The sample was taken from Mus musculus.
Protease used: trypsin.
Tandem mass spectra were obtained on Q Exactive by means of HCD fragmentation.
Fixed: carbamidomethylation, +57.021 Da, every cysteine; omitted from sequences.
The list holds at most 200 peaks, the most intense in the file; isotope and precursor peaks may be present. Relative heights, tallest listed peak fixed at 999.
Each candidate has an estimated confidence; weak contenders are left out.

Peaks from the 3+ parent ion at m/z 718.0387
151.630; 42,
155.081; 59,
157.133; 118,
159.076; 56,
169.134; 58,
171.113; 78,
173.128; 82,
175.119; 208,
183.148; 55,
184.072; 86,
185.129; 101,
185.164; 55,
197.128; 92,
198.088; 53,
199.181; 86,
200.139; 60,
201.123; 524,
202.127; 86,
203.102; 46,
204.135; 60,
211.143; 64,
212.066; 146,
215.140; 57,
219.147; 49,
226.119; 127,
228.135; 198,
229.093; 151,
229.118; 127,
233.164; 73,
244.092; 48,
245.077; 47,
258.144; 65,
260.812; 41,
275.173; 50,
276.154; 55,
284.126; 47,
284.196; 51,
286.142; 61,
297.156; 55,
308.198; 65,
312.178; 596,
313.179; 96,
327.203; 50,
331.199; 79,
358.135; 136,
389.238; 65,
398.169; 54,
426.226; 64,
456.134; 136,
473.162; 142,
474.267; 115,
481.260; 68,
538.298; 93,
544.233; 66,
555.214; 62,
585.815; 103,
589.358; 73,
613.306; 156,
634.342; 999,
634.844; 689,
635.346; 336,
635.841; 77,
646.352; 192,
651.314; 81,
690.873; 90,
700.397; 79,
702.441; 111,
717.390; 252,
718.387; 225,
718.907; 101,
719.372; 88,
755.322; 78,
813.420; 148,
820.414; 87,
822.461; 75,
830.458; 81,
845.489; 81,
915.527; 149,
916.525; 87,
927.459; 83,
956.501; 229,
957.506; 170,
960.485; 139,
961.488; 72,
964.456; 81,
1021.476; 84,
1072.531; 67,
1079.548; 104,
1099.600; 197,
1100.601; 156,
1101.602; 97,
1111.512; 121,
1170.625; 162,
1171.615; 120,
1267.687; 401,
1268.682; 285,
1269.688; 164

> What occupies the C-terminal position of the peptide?
It is arginine (R).

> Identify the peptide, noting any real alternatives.
NNEDVSIIPPLFTVSVDHR
Assignment confidence: secure, 99%

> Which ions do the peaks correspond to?
SI-28 internal = 173.128, y1 = 175.119, IP-28 internal = 183.148, SI internal = 201.123, SI internal M+1 = 202.127, IP internal = 211.143, b2-17 = 212.066, b2 = 229.093, NE internal = 244.092, ED internal = 245.077, IPP internal = 308.198, y2 = 312.178, y2 M+1 = 313.179, b3 = 358.135, b4-17 = 456.134, b4 = 473.162, y10^2 = 585.815, y5 = 613.306, y11^2 = 634.342, y11^2 M+1 = 634.844, y11^2 M+2 = 635.346, b7-17 = 755.322, y7 = 813.420, y8 = 960.485, y8 M+1 = 961.488, y10 = 1170.625, y11 = 1267.687, y11 M+1 = 1268.682, y11 M+2 = 1269.688

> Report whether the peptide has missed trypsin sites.
Zero.

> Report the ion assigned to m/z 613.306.
m/z: 613.306 | Ion: y5 | Description: the last 5 residues (SVDHR), charge 1+

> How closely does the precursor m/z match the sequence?
Since the calculated m/z is 718.0393, the error works out to -0.8 ppm.